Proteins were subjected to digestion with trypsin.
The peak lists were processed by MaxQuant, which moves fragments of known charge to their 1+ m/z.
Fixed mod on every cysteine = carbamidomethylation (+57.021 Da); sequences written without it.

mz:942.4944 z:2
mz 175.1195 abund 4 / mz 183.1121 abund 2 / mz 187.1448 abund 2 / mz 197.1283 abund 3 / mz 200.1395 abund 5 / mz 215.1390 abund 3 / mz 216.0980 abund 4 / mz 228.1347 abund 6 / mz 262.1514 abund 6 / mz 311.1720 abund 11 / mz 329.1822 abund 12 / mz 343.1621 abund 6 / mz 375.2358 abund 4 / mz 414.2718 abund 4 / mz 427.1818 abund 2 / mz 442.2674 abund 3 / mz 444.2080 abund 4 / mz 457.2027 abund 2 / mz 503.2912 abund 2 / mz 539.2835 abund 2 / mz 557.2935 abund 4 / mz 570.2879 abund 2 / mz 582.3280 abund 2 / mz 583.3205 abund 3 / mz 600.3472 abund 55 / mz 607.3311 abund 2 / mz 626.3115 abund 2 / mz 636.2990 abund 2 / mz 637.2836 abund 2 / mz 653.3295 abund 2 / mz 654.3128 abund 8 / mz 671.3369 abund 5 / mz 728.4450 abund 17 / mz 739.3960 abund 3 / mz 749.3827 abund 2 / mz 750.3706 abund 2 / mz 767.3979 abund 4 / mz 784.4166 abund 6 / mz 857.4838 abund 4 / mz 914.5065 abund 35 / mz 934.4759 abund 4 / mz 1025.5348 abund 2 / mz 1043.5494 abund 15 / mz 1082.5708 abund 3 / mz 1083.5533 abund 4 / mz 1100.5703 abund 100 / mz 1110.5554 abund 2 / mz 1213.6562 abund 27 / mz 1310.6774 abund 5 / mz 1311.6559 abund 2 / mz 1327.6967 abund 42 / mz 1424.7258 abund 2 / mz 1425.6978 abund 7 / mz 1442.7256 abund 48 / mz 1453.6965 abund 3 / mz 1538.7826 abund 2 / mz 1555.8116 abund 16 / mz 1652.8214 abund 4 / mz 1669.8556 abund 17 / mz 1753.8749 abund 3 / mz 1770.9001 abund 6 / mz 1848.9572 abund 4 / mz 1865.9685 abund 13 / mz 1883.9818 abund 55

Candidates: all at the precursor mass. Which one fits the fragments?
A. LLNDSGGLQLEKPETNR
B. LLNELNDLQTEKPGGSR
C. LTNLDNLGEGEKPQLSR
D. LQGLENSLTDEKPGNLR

Candidate C, LTNLDNLGEGEKPQLSR. Count of matched b and y ions: 2 for A, 3 for B, 23 for C and 3 for D.

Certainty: confident
Annotation: y1 at 175.1195 | y2 at 262.1514 | y3 at 375.2358 | y4 at 503.2912 | y5 at 600.3472 | y6 at 728.4450 | y7 at 857.4838 | y8 at 914.5065 | y9 at 1043.5494 | y10 at 1100.5703 | y11 at 1213.6562 | y11(2+) at 607.3311 | y12 at 1327.6967 | y13 at 1442.7256 | y14 at 1555.8116 | y15 at 1669.8556 | y16 at 1770.9001 | b2 at 215.1390 | b3 at 329.1822 | b4 at 442.2674 | b5 at 557.2935 | b6 at 671.3369 | b7 at 784.4166 | y5-NH3 at 583.3205 | y9-H2O at 1025.5348 | y10-NH3 at 1083.5533 | y12-NH3 at 1310.6774 | y13-H2O at 1424.7258 | y13-NH3 at 1425.6978 | y14-NH3 at 1538.7826 | y15-NH3 at 1652.8214 | y16-NH3 at 1753.8749 | b2-H2O at 197.1283 | b3-H2O at 311.1720 | b5-H2O at 539.2835 | b6-H2O at 653.3295 | b6-NH3 at 654.3128 | b7-NH3 at 767.3979 | a2 at 187.1448 | a4 at 414.2718 | precursor at 1883.9818 | internal NL-CO at 200.1395 | internal TN at 216.0980 | internal NL at 228.1347 | internal NLD at 343.1621 | internal TNLD at 444.2080 | internal NLDN at 457.2027